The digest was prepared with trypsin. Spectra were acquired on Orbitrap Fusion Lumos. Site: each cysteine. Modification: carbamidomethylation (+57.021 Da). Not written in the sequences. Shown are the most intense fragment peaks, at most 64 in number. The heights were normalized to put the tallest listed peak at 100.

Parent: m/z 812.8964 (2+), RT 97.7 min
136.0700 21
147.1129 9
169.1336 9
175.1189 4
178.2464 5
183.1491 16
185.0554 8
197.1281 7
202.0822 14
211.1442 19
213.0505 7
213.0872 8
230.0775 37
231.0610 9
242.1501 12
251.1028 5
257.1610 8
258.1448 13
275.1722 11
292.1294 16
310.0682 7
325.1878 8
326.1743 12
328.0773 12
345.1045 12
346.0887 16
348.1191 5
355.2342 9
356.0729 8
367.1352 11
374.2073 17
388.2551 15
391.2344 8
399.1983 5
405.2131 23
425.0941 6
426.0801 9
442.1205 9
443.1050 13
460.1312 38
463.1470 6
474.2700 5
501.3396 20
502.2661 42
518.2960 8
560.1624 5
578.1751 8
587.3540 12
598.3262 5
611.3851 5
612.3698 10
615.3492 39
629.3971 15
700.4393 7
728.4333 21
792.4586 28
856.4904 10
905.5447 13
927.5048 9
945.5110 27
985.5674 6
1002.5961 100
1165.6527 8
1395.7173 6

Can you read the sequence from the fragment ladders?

The precursor has m/z 812.8964 and charge 2+, which gives a neutral mass of 1623.778 Da.

y ions in order from the C-terminus, measured from water plus a proton (19.018):
y1 147.1129: +128.0951 = K
y2 275.1722: +128.0593 = Q
y3 388.2551: +113.0829 = L/I
y4 501.3396: +113.0845 = L/I
y5 629.3971: +128.0575 = Q
y6 792.4586: +163.0615 = Y
y7 905.5447: +113.0861 = L/I
y8 1002.5961: +97.0514 = P
y9 1165.6527: +163.0566 = Y
y11 1395.7173: +230.0646 = tentatively D + D
Whole peptide (MH+) minus the last y ion: 229.07 = a gap, perhaps D + N

b series, read from the N-terminus, beginning at a proton (1.007):
b2 230.0775: +229.0702 = a gap, perhaps D + N
b3 345.1045: +115.0270 = D
b4 460.1312: +115.0267 = D

Reading, N- to C-terminus: [229.0702]DDYPLYQLLQK (unresolved stretches are given as masses). Any L could be I.

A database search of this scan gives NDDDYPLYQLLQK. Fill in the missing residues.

ND weighs 229.070, for the gap of 229.0702.
Calculated mass 1623.778 Da; observed 1623.778 Da.

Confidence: 0.99
Identified fragments:
  1002.60 y8
  502.27 PLYQ internal
  615.35 PLYQL internal
  460.13 b4
  230.08 b2
  792.46 y6
  405.21 LYQ internal
  728.43 PLYQLL internal
  501.34 y4
  211.14 PL internal
  374.21 YPL internal
  346.09 DDD internal
  292.13 YQ internal
  183.15 PL-28 internal
  629.40 y5
  388.26 y3
  202.08 a2
  905.54 y7
  443.11 b4-17
  258.14 y2-17
  345.10 b3
  242.15 QL internal
  328.08 b3-17
  275.17 y2
  612.37 y5-17
  355.23 QLL internal
  147.11 y1
  231.06 DD internal
  442.12 b4-18
  518.30 LYQL internal
  1165.65 y9
  257.16 y2-18
  213.05 b2-17
  1395.72 y11
  985.57 y8-17